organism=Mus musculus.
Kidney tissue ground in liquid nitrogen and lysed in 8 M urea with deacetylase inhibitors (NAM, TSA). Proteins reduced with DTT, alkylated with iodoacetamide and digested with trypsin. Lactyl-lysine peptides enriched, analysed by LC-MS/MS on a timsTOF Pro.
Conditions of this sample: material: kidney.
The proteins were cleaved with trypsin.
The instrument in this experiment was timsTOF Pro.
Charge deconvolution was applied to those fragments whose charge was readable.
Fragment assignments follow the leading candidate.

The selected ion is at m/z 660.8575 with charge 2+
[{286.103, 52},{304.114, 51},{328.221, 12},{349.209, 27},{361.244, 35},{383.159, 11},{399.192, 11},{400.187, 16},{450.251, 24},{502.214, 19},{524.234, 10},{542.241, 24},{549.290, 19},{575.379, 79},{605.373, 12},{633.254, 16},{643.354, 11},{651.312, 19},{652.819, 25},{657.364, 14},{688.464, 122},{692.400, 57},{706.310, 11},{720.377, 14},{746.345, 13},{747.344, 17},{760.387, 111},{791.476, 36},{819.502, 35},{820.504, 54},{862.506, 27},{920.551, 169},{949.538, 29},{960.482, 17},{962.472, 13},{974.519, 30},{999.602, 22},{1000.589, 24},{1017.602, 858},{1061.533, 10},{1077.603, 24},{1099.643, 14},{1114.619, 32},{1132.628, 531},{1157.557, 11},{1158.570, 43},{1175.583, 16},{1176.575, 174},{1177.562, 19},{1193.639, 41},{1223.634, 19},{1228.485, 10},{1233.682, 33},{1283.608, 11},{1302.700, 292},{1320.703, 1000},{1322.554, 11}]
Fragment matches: 361.244 = y3 +TLK, 575.379 = y4 +K(hib), 688.464 = y5 +I, 819.502 = y6 +M, 920.551 = y7 +T, 1017.602 = y8 +P, 1132.628 = y9 +D, 1233.682 = y10 +T, 304.114 = b3 +STD, 502.214 = b5 +PT, 633.254 = b6 +M, 746.345 = b7 +I, 960.482 = b8 +K(hib), 1061.533 = b9 +T, 999.602 = y8-18, 1000.589 = y8-17, 1114.619 = y9-18, 286.103 = b3-18, 383.159 = b4-18, 1320.703 = p, 328.221 = int(IK(hib)), 657.364 = int(PTMIK(hib))
Call: STDPTMIK(hib)TLK, probable, 90%
Intensity explained: 71%; Cleavages seen: 9 of 10; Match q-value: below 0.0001; Source protein: AP-3 complex subunit beta-1 (Ap3b1, Q9Z1T1); Species: Mus musculus; Neutral mass: 1319.700 Da; Residues the ladder does not order: L10-K11